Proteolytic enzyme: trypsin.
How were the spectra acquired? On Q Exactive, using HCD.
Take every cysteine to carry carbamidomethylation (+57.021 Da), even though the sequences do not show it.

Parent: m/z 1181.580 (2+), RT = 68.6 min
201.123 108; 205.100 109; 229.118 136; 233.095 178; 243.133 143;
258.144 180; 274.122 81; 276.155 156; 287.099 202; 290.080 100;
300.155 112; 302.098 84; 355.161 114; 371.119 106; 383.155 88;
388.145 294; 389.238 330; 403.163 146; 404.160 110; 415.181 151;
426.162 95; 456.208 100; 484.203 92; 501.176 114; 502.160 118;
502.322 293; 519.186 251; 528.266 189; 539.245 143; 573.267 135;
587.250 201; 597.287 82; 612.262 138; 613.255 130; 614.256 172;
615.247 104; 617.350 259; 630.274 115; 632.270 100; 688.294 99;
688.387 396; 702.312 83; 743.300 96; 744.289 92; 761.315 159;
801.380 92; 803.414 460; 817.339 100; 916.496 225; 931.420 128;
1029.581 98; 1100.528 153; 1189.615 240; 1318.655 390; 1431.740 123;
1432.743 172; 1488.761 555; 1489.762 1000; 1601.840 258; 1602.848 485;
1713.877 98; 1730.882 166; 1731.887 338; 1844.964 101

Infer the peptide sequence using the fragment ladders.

Given a precursor m/z of 1181.580 and a charge of 2+, the neutral mass equals 2361.145 Da.

y series, reading in from the C-terminus, initial value water plus a proton (19.018):
y2 276.155: +257.137 = maybe E + K, or R + T; order not shown
y3 389.238: +113.083 = L/I
y4 502.322: +113.084 = L/I
y5 617.350: +115.028 = D
y6 688.387: +71.037 = A
y7 803.414: +115.027 = D
y8 916.496: +113.082 = L/I
y9 1029.581: +113.085 = L/I
y10 1189.615: +160.034 = C(+57.02)
y11 1318.655: +129.040 = E
y12 1431.740: +113.085 = L/I
y13 1488.761: +57.021 = G
y14 1601.840: +113.079 = L/I
y15 1730.882: +129.042 = E
The whole peptide (MH+) lies 631.27 above the last y ion, matching a gap of unknown composition

The b series is read from the N-terminus and starts from a proton (1.007):
b2 233.095: +232.088 = maybe M + T; order not shown
b4 404.160: +171.065 = maybe G + N; order not shown
b5 519.186: +115.026 = D
b6 632.270: +113.084 = L/I
b7 761.315: +129.045 = E
b9 931.420: +170.105 = maybe A + V, or G + L/I; order not shown

That gives [232.088][171.065]DLELGLECLLDADLL[257.137]; these steps do not settle the rest. Read L as L or I.

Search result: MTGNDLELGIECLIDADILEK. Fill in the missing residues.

- MT: calculated 232.088, observed 232.088
- GN: calculated 171.064, observed 171.065
- EK: calculated 257.138, observed 257.137
Calculated mass 2361.144 Da; observed 2361.145 Da.

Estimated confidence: confident
Interpreted peaks: internal-DL-CO = 201.123, a2+ = 205.100, internal-DL = 229.118, b2+ = 233.095, internal-LE = 243.133, y2-H2O+ = 258.144, internal-CL = 274.122, y2+ = 276.155, internal-GND = 287.099, internal-EC = 290.080, internal-ELG = 300.155, internal-DAD = 302.098, internal-TGND = 388.145, y3+ = 389.238, internal-IEC = 403.163, b4+ = 404.160, internal-IDAD = 415.181, b5-H2O+ = 501.176, b5-NH3+ = 502.160, y4+ = 502.322, b5+ = 519.186, b6-H2O+ = 614.256, b6-NH3+ = 615.247, y5+ = 617.350, b6+ = 632.270, y6+ = 688.387, b7-H2O+ = 743.300, b7-NH3+ = 744.289, b7+ = 761.315, y7+ = 803.414, y8+ = 916.496, b9+ = 931.420, y9+ = 1029.581, y10+ = 1189.615, y11+ = 1318.655, y12+ = 1431.740, y12+ isotope = 1432.743, y13+ = 1488.761, y13+ isotope = 1489.762, y14+ = 1601.840, y14+ isotope = 1602.848, y15+ = 1730.882, y15+ isotope = 1731.887